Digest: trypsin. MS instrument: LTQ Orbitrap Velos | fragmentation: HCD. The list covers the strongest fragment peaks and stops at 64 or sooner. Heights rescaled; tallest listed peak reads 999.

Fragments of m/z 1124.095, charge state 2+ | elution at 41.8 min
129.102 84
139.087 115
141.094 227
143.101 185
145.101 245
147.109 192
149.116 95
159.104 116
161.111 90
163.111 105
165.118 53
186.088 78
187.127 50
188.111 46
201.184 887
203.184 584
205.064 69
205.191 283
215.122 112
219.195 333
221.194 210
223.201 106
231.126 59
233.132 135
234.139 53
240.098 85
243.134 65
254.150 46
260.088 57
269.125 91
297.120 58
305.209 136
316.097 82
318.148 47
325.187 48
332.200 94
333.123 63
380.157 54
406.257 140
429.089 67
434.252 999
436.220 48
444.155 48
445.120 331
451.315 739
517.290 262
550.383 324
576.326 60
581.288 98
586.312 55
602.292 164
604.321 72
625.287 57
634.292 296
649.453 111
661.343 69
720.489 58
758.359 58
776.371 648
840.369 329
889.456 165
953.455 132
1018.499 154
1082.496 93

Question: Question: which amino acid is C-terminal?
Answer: K (lysine).

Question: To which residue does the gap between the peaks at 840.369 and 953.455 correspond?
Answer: The gap equals 113.086 and corresponds to leucine or isoleucine (L/I), which has a residue mass of 113.084.

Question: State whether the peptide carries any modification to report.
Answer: Yes, the peptide is modified: an iTRAQ 8-plex tag on the N-terminus, oxidation on M2, oxidation on M10 and an iTRAQ 8-plex tag on K15.

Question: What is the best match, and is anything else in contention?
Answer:
#1 (itraq8)-EM(ox)SGDLEQGM(ox)LAVVK(itraq8) (secure, 99%)

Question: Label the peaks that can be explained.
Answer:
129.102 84 unassigned
139.087 115 unassigned
141.094 227 unassigned
143.101 185 unassigned
145.101 245 unassigned
147.109 192 unassigned
149.116 95 unassigned
159.104 116 unassigned
161.111 90 unassigned
163.111 105 unassigned
165.118 53 unassigned
186.088 78 unassigned
187.127 50 unassigned
188.111 46 unassigned
201.184 887 unassigned
203.184 584 unassigned
205.064 69 unassigned
205.191 283 unassigned
215.122 112 unassigned
219.195 333 unassigned
221.194 210 unassigned
223.201 106 unassigned
231.126 59 unassigned
233.132 135 unassigned
234.139 53 unassigned
240.098 85 unassigned
243.134 65 unassigned
254.150 46 unassigned
260.088 57 internal-SGD
269.125 91 unassigned
297.120 58 unassigned
305.209 136 cleaved tag
316.097 82 unassigned
318.148 47 internal-GM(ox)L
325.187 48 unassigned
332.200 94 unassigned
333.123 63 internal-QGM(ox)
380.157 54 unassigned
406.257 140 a1
429.089 67 unassigned
434.252 999 b1
436.220 48 unassigned
444.155 48 unassigned
445.120 331 unassigned
451.315 739 y1
517.290 262 b2-CH4SO
550.383 324 y2
576.326 60 unassigned
581.288 98 b2
586.312 55 unassigned
602.292 164 unassigned
604.321 72 b3-CH4SO
625.287 57 unassigned
634.292 296 unassigned
649.453 111 y3
661.343 69 b4-CH4SO
720.489 58 y4
758.359 58 unassigned
776.371 648 b5-CH4SO
840.369 329 b5
889.456 165 b6-CH4SO
953.455 132 b6
1018.499 154 b7-CH4SO
1082.496 93 b7

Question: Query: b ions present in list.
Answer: b1, b2, b5, b6 and b7.

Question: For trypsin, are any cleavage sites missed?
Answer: No site was missed.